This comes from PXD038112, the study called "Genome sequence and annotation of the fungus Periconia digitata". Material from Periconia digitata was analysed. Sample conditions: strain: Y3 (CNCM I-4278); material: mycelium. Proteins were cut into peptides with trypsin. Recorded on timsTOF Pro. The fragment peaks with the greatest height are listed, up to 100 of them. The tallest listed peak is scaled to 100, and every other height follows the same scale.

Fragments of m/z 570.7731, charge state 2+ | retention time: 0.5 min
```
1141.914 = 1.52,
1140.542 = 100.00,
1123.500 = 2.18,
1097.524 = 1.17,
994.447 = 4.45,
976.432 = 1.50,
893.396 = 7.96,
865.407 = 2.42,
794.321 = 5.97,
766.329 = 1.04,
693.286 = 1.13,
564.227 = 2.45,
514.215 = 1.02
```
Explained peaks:
  893.396 b7
  794.321 b6
  994.447 b8
  865.407 a7
  976.432 b8-H2O
  693.286 b5
Candidates:
#1 RYEDETVTK (0.99)
PTMs: none | Molecular formula: C48H77N13O19 | Theoretical neutral mass: 1139.5459 Da | Matched intensity: 18% | Protein's organism: Periconia digitata | Neutral mass: 1139.532 Da